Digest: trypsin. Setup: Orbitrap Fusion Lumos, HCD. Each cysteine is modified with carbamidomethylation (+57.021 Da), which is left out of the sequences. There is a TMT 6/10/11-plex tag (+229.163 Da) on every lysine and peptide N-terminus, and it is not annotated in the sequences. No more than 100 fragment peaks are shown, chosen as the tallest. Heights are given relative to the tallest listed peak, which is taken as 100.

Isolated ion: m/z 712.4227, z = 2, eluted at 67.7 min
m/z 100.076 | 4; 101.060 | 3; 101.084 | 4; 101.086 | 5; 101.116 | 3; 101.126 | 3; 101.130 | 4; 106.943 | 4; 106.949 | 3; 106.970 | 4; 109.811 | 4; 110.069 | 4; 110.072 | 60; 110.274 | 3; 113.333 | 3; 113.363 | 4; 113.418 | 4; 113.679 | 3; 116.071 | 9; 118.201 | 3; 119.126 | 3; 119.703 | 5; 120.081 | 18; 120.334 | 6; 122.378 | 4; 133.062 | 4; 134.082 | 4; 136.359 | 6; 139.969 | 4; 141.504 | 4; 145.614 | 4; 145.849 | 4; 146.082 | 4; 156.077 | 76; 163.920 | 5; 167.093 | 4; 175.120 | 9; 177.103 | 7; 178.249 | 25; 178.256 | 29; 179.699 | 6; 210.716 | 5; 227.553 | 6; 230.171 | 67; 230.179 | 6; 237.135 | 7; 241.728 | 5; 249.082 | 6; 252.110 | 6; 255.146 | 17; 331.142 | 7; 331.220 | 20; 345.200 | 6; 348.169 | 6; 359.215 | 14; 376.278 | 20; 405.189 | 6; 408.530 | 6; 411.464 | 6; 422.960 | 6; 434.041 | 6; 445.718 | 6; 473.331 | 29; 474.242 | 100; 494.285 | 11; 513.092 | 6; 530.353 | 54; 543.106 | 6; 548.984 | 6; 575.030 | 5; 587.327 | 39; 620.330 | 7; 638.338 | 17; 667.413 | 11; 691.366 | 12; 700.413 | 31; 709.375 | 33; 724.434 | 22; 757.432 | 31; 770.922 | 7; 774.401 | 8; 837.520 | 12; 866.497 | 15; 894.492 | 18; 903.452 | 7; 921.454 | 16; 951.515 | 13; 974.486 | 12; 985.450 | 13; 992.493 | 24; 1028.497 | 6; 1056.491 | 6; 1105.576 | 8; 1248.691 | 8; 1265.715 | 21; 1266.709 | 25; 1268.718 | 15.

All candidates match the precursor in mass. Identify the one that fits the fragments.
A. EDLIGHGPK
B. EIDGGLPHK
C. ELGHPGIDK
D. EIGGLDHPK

Answer: A
Matched ions (b and y): 13 for A, 4 for B, 2 for C and 4 for D.

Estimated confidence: almost certain, 99%
Identified fragments:
imm. H: 110.072
whole tag: 230.171
int GHG: 252.110
a1: 331.220
b1: 359.215
y1: 376.278
y2: 473.331
b2: 474.242
y3: 530.353
b3: 587.327
y4: 667.413
b4: 700.413
y5: 724.434
b5: 757.432
y6: 837.520
a6: 866.497
b6: 894.492
b7: 951.515